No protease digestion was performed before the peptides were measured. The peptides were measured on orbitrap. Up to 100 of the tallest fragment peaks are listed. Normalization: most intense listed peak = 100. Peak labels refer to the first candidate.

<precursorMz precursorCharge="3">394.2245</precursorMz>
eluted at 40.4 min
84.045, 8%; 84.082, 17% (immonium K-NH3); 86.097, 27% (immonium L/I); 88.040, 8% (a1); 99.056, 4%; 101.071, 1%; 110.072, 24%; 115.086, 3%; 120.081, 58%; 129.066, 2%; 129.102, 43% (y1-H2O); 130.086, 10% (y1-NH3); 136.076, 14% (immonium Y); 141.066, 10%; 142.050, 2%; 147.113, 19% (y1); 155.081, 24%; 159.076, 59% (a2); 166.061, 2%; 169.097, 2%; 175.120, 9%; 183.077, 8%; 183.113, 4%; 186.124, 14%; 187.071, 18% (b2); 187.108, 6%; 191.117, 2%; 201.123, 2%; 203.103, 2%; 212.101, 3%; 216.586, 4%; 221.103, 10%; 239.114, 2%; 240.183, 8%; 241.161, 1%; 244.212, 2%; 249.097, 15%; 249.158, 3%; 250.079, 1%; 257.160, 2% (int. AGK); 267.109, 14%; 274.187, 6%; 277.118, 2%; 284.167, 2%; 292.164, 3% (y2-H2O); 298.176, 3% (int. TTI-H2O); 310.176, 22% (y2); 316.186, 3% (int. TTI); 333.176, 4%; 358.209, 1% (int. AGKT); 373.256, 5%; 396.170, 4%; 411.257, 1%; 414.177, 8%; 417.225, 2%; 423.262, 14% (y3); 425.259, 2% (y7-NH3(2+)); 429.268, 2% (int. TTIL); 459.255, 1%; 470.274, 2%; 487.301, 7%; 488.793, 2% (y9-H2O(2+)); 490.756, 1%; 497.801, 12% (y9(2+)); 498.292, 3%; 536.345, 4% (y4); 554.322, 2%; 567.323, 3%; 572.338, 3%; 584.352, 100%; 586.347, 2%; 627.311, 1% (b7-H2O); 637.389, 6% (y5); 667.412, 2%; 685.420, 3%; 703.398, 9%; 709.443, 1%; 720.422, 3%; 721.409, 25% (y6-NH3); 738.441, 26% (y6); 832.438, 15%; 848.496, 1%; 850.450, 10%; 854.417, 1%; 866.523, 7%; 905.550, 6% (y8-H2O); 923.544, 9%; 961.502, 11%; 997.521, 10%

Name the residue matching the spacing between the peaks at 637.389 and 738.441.
The step is 101.052; threonine (T) has residue mass 101.048 and matches it.

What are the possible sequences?
DAAGKTTILYK
Estimated confidence: very strong
Not ruled out: none close